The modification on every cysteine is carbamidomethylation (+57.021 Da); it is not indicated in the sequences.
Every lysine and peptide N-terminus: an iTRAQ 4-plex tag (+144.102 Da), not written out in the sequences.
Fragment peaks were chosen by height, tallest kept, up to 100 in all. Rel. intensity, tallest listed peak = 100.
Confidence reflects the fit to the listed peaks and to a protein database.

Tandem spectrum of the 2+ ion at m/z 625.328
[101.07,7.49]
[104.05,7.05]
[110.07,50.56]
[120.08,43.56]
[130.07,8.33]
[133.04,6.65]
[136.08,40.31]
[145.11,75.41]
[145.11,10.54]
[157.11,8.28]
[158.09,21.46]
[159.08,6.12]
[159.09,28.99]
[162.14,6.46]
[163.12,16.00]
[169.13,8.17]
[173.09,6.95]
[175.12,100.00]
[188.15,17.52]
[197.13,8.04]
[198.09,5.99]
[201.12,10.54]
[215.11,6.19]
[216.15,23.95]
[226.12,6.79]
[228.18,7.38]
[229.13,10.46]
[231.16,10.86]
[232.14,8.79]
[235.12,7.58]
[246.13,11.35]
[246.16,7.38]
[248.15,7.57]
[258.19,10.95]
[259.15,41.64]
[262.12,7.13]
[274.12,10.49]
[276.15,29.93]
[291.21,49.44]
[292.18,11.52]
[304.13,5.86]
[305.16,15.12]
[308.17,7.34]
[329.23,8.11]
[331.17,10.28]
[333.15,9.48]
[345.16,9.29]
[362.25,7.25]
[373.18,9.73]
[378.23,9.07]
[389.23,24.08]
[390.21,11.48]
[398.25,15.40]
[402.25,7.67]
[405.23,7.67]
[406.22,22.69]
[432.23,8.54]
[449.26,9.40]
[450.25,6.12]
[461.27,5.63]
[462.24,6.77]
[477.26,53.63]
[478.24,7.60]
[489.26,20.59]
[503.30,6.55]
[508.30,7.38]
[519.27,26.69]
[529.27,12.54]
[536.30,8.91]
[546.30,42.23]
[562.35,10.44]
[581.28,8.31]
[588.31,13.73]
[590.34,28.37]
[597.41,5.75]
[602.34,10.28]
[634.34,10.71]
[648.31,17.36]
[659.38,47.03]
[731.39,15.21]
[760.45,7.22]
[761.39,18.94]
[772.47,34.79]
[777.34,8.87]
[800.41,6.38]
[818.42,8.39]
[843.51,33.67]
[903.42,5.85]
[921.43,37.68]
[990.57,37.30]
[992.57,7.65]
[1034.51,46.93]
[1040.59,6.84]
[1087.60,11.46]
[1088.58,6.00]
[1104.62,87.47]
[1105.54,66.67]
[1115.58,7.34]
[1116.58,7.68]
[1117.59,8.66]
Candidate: ALCIESWAR (0.99)
Monoisotopic mass: 1248.6407 Da; Cleavages seen: 8 of 8; From protein: GPI ethanolamine phosphate transferase 3, catalytic subunit (Pigo, Q9JJI6); Taxon: Mus musculus; Neutral mass: 1248.641 Da; Order taken from the database: none
Interpreted peaks:
y1+	175.12
y2+	246.16
y3+	432.23
y4+	519.27
y5+	648.31
y6+	761.39
y7+	921.43
y8+	1034.51
b1+	216.15
b2+	329.23
b3+	489.26
b4+	602.34
b5+	731.39
b6+	818.42
y1-H2O+	157.11
y1-NH3+	158.09
y2-NH3+	229.13
y7-H2O+	903.42
b6-H2O+	800.41
a1+	188.15
a3+	461.27
Imm-C(cam)	133.04
Imm-W	159.09
tag ion	145.11

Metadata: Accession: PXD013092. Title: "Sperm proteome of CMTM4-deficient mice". The material is from Mus musculus. Recorded for this sample: material: sperm; itraq mix: Cmtm4 knockout and wild type. The peptides result from digestion with trypsin. These spectra were measured on Q Exactive.